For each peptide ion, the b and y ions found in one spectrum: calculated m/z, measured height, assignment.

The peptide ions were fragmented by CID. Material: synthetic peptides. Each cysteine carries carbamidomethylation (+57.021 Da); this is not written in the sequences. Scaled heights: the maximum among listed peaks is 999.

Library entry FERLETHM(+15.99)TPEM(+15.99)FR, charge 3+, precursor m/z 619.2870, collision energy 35
348.163 10 y(5)++
457.230 100 b(7)++
469.223 20 y(3)
472.204 20 y(7)++
530.748 170 b(8)++
540.734 30 y(8)++
546.303 10 b(4)
581.271 130 b(9)++
591.258 110 y(9)++
598.265 999 y(4)
675.346 120 b(5)
694.319 20 b(11)++
695.318 150 y(5)
767.837 10 b(12)++
776.394 20 b(6)
796.366 90 y(6)
913.453 50 b(7)
943.401 50 y(7)

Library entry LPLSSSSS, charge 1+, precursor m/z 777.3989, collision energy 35
280.114 440 y(3)
324.228 330 b(3)
367.146 260 y(4)
411.260 450 b(4)
454.178 420 y(5)
498.292 450 b(5)
567.262 909 y(6)
585.324 410 b(6)
664.315 999 y(7)
672.356 440 b(7)

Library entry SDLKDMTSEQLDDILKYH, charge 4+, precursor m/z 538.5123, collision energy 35
156.077 20 y(1)
203.066 70 b(2)
316.150 20 b(3)
319.140 10 y(2)
337.205 30 y(5)++
345.660 20 b(6)++
382.205 140 y(9)+++
394.719 70 y(6)++
396.184 120 b(7)++
425.219 80 y(10)+++
439.700 20 b(8)++
444.245 20 b(4)
447.235 20 y(3)
452.232 190 y(7)++
454.230 380 y(11)+++
487.912 80 y(12)+++
504.221 80 b(9)++
508.774 270 y(8)++
559.272 60 b(5)
560.319 50 y(4)
568.250 70 b(10)++
569.935 30 y(14)+++
572.803 450 y(9)++
611.636 20 b(16)+++
612.633 60 y(15)+++
624.792 40 b(11)++
637.325 250 y(10)++
650.328 999 y(16)+++
665.991 40 b(17)+++
673.403 60 y(5)
680.841 659 y(11)++
682.306 180 b(12)++
688.670 30 y(17)+++
690.313 90 b(6)
731.365 120 y(12)++
739.819 20 b(13)++
788.430 20 y(6)
791.360 140 b(7)
854.398 20 y(14)++
878.392 60 b(8)
1007.435 20 b(9)

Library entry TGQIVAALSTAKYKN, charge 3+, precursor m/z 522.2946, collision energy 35
159.076 40 b(2)
261.156 10 y(2)
287.135 230 b(3)
362.703 40 y(6)++
400.219 180 b(4)
406.219 70 y(7)++
424.219 20 y(3)
462.761 90 y(8)++
498.280 210 y(9)++
499.287 120 b(5)
533.798 300 y(10)++
552.314 30 y(4)
570.325 20 b(6)
583.332 879 y(11)++
623.351 30 y(5)
639.874 999 y(12)++
703.904 350 y(13)++
716.912 20 b(14)++
724.399 70 y(6)
732.414 230 y(14)++
754.446 20 b(8)
811.431 30 y(7)
841.478 10 b(9)

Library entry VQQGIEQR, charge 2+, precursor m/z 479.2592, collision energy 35
175.119 20 y(1)
228.134 440 b(2)
303.178 100 y(2)
356.193 200 b(3)
365.696 90 y(6)++
413.214 40 b(4)
429.725 190 y(7)++
432.220 230 y(3)
526.298 80 b(5)
545.304 50 y(4)
602.326 380 y(5)
655.341 50 b(6)
730.384 999 y(6)
783.400 20 b(7)

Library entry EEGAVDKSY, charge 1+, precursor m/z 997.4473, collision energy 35
316.114 12 b(3)
387.151 60 b(4)
397.208 301 y(3)
486.219 193 b(5)
512.235 457 y(4)
601.246 241 b(6)
611.304 205 y(5)
682.341 84 y(6)
729.341 554 b(7)
739.362 842 y(7)
816.373 999 b(8)
868.405 289 y(8)

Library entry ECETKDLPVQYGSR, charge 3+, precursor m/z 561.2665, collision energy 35
175.119 23 y(1)
241.622 35 y(4)++
262.151 35 y(2)
290.081 35 b(2)
305.651 116 y(5)++
319.172 360 y(3)
403.711 999 y(7)++
419.123 12 b(3)
438.692 35 b(7)++
460.253 46 y(8)++
482.236 906 y(4)
487.218 58 b(8)++
517.767 23 y(9)++
520.171 12 b(4)
536.753 93 b(9)++
581.814 105 y(10)++
600.782 81 b(10)++
610.294 929 y(5)
632.338 151 y(11)++
682.314 81 b(11)++
696.859 244 y(12)++
709.363 174 y(6)
710.824 58 b(12)++
763.293 23 b(6)
776.875 12 y(13)++
806.416 256 y(7)
876.377 93 b(7)
1072.498 23 b(9)

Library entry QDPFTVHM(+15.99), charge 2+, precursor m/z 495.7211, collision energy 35
166.053 250 y(1)
244.093 330 b(2)
303.112 529 y(2)
325.652 30 y(5)++
341.146 20 b(3)
374.178 999 y(6)++
402.181 410 y(3)
413.198 70 b(7)++
431.692 60 y(7)++
503.228 430 y(4)
589.262 20 b(5)
650.297 70 y(5)
688.330 60 b(6)
747.349 879 y(6)
825.389 150 b(7)
862.376 20 y(7)